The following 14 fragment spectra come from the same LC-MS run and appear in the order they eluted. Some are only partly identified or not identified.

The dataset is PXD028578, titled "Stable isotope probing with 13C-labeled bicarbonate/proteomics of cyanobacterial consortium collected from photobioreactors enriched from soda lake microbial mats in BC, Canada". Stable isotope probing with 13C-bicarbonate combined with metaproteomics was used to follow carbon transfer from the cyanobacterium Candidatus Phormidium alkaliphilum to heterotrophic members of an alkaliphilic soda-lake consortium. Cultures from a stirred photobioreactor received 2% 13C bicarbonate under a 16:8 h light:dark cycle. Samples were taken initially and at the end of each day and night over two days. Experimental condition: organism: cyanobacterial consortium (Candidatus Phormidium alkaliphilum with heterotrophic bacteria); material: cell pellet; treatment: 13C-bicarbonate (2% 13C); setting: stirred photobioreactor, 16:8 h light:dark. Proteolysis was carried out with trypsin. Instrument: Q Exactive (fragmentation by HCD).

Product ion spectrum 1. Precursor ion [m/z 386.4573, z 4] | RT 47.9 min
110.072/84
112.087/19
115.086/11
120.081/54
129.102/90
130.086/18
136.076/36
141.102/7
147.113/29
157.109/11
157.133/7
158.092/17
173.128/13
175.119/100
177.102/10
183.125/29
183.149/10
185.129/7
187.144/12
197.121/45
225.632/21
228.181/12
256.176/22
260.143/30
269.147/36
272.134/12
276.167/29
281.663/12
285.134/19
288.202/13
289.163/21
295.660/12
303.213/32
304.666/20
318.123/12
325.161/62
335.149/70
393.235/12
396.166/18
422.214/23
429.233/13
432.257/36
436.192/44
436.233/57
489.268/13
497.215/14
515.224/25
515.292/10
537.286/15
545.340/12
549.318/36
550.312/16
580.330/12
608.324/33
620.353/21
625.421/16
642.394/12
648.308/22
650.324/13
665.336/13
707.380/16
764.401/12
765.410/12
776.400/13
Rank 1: EGRPPEKVTLTC[Carbamidomethyl]R [90%]
Elemental formula: C64H111N21O21S
Precursor mass error: +1.1 ppm
Matched intensity: 30%
Cleavages seen: 6 of 12
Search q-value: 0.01
Residues whose order the peaks leave open: G2-P5, E6-V8, T9-L10
Annotated peaks: y1 = 175.119 | y2 = 335.149 | b3-H2O = 325.161 | y3 = 436.192 | b5^2+ = 269.147 | b4-H2O = 422.214 | b6-H2O = 648.308 | immonium R-NH3 = 112.087 | y1-NH3 = 158.092 | y12^2+ = 707.380 | b5 = 537.286 | b7-H2O = 776.400 | y5 = 650.324 | y2-NH3 = 318.123 | y1-H2O = 157.109
Looks chimeric with: RVHGSALFNR/3 at m/z 386.22, with b2 = 256.176 | y2 = 289.163 | b3 = 393.235 | y3 = 436.233 | y4 = 549.318 | b6 = 608.324 | y5 = 620.353 | y7 = 764.401

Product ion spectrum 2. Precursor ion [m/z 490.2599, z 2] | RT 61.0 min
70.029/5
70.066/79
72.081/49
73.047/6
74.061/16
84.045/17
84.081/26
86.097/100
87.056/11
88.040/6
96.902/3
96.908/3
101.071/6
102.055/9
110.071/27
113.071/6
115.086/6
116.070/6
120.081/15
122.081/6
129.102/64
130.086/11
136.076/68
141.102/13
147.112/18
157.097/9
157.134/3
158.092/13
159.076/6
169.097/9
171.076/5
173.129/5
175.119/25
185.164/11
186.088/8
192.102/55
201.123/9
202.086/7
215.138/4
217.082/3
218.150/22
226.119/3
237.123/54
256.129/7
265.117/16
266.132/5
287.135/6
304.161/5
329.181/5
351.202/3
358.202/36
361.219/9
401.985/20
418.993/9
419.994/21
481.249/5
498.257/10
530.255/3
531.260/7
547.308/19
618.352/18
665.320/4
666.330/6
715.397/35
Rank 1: YTPASIEAK [80%]
Annotated peaks: immonium L/I = 86.097 | immonium P = 70.066 | immonium Y = 136.076 | y1-H2O = 129.102 | a2 = 237.123 | y7^2+ = 358.202 | y7 = 715.397 | immonium K-NH3 = 84.081 | y2 = 218.150 | y5 = 547.308 | y1 = 147.112 | immonium E-H2O = 84.045 | immonium T = 74.061 | b2 = 265.117 | internal-PA-CO = 141.102 | y1-NH3 = 130.086 | internal-PASIE = 498.257 | internal-PA = 169.097 | y2-NH3 = 201.123 | immonium E = 102.055 | internal-PAS = 256.129 | internal-AS = 159.076 | y3-H2O = 329.181 | p-H2O^2+ = 481.249

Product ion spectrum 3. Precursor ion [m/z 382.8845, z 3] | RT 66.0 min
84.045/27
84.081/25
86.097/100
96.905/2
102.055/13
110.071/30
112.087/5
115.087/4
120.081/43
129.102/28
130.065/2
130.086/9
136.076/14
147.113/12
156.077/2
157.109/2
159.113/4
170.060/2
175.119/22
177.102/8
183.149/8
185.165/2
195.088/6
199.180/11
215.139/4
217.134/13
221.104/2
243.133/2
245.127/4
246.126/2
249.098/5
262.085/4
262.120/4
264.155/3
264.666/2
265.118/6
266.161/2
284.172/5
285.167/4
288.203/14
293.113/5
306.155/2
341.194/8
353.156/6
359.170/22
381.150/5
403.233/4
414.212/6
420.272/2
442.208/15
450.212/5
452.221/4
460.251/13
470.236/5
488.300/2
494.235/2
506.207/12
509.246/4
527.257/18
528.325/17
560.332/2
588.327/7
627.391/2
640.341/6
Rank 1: unidentified

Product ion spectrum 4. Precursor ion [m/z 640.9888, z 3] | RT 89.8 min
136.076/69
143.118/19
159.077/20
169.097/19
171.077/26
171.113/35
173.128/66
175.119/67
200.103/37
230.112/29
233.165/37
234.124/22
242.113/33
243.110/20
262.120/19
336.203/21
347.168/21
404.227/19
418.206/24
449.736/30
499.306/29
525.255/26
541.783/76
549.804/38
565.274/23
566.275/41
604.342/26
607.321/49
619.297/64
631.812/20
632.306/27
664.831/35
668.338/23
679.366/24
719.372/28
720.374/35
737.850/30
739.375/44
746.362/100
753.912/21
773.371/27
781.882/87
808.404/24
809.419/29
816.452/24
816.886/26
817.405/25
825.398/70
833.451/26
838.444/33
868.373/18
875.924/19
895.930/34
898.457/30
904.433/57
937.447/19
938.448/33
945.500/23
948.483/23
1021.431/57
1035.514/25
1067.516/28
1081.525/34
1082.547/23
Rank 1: no confident match

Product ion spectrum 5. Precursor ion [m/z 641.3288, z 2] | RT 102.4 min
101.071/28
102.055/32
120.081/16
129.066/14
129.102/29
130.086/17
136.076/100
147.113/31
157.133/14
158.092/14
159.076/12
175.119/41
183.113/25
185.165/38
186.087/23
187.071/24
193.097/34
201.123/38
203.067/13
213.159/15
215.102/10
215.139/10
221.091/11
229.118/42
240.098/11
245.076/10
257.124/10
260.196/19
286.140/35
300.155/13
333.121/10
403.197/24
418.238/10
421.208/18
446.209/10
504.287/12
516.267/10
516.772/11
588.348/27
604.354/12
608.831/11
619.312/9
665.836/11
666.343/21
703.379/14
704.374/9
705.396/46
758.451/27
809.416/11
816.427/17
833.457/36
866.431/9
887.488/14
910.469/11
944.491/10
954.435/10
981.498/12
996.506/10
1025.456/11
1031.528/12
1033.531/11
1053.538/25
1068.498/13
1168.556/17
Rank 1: SSGYEGIAVSVGR [60%]
Annotated peaks: immonium Y = 136.076 | y1 = 175.119 | immonium E = 102.055 | y6 = 588.348 | y8 = 758.451 | y9 = 887.488 | y1-NH3 = 158.092 | internal-EGI = 300.155 | y10-NH3 = 1033.531 | y10-H2O^2+ = 516.772 | y4 = 418.238

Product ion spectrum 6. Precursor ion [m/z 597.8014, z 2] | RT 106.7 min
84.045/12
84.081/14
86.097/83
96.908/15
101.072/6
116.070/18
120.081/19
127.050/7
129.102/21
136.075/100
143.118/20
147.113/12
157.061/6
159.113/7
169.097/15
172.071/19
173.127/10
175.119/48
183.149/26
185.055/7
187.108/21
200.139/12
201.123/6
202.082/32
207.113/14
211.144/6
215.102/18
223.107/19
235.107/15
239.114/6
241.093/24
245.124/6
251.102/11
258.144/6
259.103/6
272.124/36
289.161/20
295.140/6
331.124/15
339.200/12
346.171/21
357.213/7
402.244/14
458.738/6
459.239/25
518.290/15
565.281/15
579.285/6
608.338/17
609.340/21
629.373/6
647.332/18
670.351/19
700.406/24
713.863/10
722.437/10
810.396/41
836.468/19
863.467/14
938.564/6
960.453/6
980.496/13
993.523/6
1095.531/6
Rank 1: VDGLYETIER [95%]
Elemental formula: C52H83N13O19
Precursor mass error: -3.8 ppm
Matched intensity: 37%
Cleavages seen: 7 of 9
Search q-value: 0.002
Residues whose order the peaks leave open: T7-E9
Annotated peaks: immonium Y = 136.075 | immonium L/I = 86.097 | y1 = 175.119 | y6 = 810.396 | b3 = 272.124 | a2 = 187.108 | b2 = 215.102 | y5 = 647.332 | y4 = 518.290 | y8 = 980.496 | immonium E-H2O = 84.045 | y9 = 1095.531
Looks chimeric with: SNEYANLLGGR/2 at m/z 597.30, with b2 = 202.082 | y3 = 289.161 | b3 = 331.124 | y4 = 402.244 | y6 = 629.373 | y7 = 700.406 | y8 = 863.467

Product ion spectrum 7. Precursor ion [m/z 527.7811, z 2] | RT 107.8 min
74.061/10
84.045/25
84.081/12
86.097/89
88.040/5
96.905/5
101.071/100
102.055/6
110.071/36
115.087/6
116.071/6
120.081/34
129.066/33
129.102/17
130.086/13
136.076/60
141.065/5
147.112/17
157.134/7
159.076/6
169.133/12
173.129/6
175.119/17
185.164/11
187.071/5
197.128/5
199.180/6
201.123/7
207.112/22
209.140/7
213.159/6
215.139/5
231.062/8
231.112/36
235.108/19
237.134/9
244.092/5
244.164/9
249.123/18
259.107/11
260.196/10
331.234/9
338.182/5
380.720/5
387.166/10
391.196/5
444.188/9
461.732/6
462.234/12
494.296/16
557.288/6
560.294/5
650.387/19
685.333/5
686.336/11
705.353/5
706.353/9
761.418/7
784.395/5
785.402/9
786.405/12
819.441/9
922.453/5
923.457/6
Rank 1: EFQGVYALK [95%]
Elemental formula: C50H75N11O14
Precursor mass error: -1.8 ppm
Matched intensity: 53%
Cleavages seen: 5 of 8
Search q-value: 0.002
Residues whose order the peaks leave open: E1-Q3, G4-V5
Annotated peaks: immonium Q = 101.071 | immonium L/I = 86.097 | immonium Y = 136.076 | immonium F = 120.081 | immonium E-H2O = 84.045 | y6 = 650.387 | a2 = 249.123 | y1 = 147.112 | y1-H2O = 129.102 | y4 = 494.296 | y1-NH3 = 130.086 | immonium K-NH3 = 84.081 | b2-H2O = 259.107 | b3-H2O = 387.166 | y2 = 260.196 | b4-H2O = 444.188 | y3 = 331.234 | y7-NH3 = 761.418 | a1 = 102.055 | internal-GVYA = 391.196

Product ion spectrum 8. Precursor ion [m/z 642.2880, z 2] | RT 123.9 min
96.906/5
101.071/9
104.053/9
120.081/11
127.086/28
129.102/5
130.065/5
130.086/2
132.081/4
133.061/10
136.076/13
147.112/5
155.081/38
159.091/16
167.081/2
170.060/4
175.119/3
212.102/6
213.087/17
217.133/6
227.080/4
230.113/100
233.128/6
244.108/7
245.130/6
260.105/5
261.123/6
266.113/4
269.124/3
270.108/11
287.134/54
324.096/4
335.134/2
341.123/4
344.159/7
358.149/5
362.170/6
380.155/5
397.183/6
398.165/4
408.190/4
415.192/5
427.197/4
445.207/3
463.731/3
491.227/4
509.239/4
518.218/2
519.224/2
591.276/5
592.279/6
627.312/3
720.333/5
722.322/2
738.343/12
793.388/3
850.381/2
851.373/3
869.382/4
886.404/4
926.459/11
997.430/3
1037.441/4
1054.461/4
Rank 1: no reliable match

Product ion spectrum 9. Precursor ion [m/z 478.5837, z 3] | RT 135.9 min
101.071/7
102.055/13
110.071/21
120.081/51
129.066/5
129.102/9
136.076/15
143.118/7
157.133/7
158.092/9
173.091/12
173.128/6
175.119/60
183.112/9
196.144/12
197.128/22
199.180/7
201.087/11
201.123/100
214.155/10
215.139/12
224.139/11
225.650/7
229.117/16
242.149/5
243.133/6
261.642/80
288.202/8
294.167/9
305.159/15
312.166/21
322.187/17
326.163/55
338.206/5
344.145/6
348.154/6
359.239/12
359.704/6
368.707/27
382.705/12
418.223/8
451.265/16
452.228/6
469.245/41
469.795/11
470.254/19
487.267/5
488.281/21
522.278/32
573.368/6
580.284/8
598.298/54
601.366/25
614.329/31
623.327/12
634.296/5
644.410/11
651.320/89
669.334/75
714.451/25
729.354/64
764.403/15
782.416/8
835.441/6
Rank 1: no peptide assigned

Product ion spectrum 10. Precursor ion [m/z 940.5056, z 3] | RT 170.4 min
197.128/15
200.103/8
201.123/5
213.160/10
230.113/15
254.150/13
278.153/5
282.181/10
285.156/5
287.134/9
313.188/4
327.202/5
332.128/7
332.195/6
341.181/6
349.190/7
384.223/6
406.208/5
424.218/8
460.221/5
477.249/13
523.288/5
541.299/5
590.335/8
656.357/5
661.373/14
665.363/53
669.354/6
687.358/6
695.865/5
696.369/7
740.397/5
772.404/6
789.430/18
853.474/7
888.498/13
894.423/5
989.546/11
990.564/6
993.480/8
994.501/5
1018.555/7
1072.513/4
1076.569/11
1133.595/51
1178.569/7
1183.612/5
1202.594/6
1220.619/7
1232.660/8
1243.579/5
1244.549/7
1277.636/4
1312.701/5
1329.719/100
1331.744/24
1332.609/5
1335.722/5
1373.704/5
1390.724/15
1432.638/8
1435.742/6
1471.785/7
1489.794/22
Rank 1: unidentified

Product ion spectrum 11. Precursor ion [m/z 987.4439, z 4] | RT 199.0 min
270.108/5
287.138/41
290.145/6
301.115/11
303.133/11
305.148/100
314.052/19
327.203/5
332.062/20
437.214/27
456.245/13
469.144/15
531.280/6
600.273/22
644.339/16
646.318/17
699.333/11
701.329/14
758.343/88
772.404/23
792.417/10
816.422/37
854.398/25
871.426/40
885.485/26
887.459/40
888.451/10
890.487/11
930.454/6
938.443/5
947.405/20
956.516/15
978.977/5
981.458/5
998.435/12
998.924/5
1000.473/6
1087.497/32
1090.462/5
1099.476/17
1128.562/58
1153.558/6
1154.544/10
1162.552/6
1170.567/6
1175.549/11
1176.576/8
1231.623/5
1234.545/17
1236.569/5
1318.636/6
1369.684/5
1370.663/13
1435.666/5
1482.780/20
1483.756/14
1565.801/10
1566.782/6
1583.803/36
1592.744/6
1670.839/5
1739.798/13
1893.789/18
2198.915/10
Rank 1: unassigned

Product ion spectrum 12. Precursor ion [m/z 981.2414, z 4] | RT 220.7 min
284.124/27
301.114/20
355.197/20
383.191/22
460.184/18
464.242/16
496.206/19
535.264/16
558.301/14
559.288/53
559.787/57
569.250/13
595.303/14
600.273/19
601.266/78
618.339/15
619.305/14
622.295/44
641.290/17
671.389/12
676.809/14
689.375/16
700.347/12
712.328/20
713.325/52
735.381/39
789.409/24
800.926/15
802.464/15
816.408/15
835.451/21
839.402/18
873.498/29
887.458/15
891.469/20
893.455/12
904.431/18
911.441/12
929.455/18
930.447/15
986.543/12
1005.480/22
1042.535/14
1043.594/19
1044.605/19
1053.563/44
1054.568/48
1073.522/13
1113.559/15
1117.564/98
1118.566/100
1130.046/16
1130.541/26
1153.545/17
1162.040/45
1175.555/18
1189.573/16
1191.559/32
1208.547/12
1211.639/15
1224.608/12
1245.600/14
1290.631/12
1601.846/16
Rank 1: none found

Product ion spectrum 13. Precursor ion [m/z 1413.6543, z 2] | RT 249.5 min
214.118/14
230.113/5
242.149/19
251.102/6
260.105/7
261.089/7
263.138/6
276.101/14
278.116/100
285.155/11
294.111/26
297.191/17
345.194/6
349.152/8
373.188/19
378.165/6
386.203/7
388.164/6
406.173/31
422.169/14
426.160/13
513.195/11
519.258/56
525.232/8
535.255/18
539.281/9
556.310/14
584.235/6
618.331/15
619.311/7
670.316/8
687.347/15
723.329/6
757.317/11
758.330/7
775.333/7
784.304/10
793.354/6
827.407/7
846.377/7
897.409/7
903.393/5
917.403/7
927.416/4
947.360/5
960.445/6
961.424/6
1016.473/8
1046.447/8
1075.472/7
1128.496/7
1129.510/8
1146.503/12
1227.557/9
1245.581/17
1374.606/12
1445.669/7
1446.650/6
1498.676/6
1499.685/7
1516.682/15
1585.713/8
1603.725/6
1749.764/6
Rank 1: no peptide assigned

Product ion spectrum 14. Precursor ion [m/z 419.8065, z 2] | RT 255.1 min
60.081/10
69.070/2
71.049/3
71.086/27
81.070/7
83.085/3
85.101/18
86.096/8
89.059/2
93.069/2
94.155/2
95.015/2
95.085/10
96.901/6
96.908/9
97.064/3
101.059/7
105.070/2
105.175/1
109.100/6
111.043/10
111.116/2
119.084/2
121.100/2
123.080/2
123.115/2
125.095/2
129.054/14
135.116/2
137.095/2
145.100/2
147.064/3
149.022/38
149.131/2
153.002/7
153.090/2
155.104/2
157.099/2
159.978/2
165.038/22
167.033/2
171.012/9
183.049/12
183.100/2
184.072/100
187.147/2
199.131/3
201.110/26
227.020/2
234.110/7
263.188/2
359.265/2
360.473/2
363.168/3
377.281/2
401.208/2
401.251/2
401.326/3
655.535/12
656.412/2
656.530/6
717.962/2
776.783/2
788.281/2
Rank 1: none found